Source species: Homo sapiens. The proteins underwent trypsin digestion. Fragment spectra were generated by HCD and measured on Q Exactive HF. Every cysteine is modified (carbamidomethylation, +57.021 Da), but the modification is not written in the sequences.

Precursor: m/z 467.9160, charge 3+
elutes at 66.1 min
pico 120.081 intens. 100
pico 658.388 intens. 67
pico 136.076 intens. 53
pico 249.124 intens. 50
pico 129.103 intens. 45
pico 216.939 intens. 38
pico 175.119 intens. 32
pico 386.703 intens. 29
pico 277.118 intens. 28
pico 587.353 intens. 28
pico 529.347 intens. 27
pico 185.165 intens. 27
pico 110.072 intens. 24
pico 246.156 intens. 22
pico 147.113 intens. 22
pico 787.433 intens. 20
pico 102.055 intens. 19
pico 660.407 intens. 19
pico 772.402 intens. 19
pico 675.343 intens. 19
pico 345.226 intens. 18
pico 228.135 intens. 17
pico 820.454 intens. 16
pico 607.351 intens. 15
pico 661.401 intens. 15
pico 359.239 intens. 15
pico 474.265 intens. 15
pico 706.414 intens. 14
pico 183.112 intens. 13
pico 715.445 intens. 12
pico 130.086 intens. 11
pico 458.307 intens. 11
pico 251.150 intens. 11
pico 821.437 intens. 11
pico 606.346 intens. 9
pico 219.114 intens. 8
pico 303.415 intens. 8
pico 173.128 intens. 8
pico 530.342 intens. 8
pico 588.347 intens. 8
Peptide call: ENTDNIKLEVAR (confidence 0.99)
Modified residues: none; Chemical formula: C58H100N18O22; Error: +0.2 ppm; Explained intensity: 16%; Bond coverage: 6 of 11; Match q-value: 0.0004; Source protein: Adhesion G protein-coupled receptor L3 (ADGRL3, Q9HAR2); Organism: Homo sapiens; Neutral mass: 1400.726 Da; Residues whose order the peaks leave open: E1-I6
Interpreted peaks:
pico 120.081 intens. 100 unknown
pico 658.388 intens. 67 unknown
pico 136.076 intens. 53 unknown
pico 249.124 intens. 50 unknown
pico 129.103 intens. 45 unknown
pico 216.939 intens. 38 unknown
pico 175.119 intens. 32 y1
pico 386.703 intens. 29 unknown
pico 277.118 intens. 28 unknown
pico 587.353 intens. 28 y5
pico 529.347 intens. 27 unknown
pico 185.165 intens. 27 unknown
pico 110.072 intens. 24 unknown
pico 246.156 intens. 22 y2
pico 147.113 intens. 22 unknown
pico 787.433 intens. 20 unknown
pico 102.055 intens. 19 a1
pico 660.407 intens. 19 unknown
pico 772.402 intens. 19 unknown
pico 675.343 intens. 19 unknown
pico 345.226 intens. 18 y3
pico 228.135 intens. 17 unknown
pico 820.454 intens. 16 unknown
pico 607.351 intens. 15 unknown
pico 661.401 intens. 15 unknown
pico 359.239 intens. 15 unknown
pico 474.265 intens. 15 y4
pico 706.414 intens. 14 unknown
pico 183.112 intens. 13 unknown
pico 715.445 intens. 12 y6
pico 130.086 intens. 11 unknown
pico 458.307 intens. 11 unknown
pico 251.150 intens. 11 unknown
pico 821.437 intens. 11 unknown
pico 606.346 intens. 9 unknown
pico 219.114 intens. 8 unknown
pico 303.415 intens. 8 unknown
pico 173.128 intens. 8 unknown
pico 530.342 intens. 8 unknown
pico 588.347 intens. 8 unknown
Further peaks fit a co-eluting peptide: FEEAVIAR/2 at m/z 467.75, with b2 277.12, y3 359.24, y4 458.31, y5 529.35, y6 658.39, y7 787.43